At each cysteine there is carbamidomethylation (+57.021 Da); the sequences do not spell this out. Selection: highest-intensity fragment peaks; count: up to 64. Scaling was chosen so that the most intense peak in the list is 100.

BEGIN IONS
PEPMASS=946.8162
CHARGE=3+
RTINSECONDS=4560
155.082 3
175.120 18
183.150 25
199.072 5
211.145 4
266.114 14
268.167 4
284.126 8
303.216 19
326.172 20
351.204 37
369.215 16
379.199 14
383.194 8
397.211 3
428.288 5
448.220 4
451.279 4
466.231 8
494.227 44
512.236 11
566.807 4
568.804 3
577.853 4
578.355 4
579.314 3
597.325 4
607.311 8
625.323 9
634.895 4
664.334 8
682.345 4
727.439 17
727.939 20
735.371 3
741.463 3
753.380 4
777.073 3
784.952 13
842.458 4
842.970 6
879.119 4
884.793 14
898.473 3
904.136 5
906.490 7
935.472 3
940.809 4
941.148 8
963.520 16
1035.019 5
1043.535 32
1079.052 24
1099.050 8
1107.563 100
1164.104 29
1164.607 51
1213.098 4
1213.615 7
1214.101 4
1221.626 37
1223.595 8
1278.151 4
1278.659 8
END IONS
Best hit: EGPIDLGACNQDDWISAVRPVIEKR
Posterior probability: 99%
Could also be: none
Modifications: only the fixed ones; Theoretical neutral mass: 2837.4130 Da; Share of listed intensity explained: 85%; Bond coverage: 16 of 24; Taxon: Homo sapiens; Measured neutral mass: 2837.427 Da
Fragment annotation:
1107.563 y(19)²⁺
1164.607 y(20)²⁺+i
494.227 b(5)-H2O
1221.626 y(21)²⁺
1043.535 y(17)²⁺
1164.104 y(20)²⁺
183.150 PI-CO internal
1079.052 y(18)²⁺
727.939 y(12)²⁺+i
326.172 PID internal
303.216 y(2)
175.120 y(1)
727.439 y(12)²⁺
963.520 y(16)²⁺
369.215 a(4)
884.793 y(23)³⁺
379.199 b(4)-H2O
266.114 b(3)-H2O
784.952 y(13)²⁺
512.236 b(5)
625.323 b(6)
607.311 b(6)-H2O
941.148 precursor-NH3³⁺
383.194 GPID internal
1278.659 y(22)²⁺+i
1099.050 y(19)-NH3²⁺
284.126 b(3)
664.334 b(7)-H2O
906.490 y(15)²⁺
1035.019 y(17)-NH3²⁺
753.380 b(8)
578.355 y(10)²⁺+i
1213.098 y(21)-NH3²⁺
842.458 y(14)²⁺
597.325 a(6)
1278.151 y(22)²⁺
682.345 b(7)
577.853 y(10)²⁺
268.167 GPI internal
940.809 precursor-H2O³⁺
211.145 PI internal
155.082 GP internal
741.463 y(6)
735.371 b(8)-H2O
397.211 b(4)

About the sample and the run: Sample from Homo sapiens. Recorded for this sample: extract: whole proteome; method: triplex SILAC (light/medium/heavy), basic reversed-phase fractionation, Q Exactive; silac mix: light DMSO, medium lenalidomide 1 uM, heavy lenalidomide 10 uM; fraction: 14. Peptides were produced with trypsin as the protease. Fragmentation by HCD.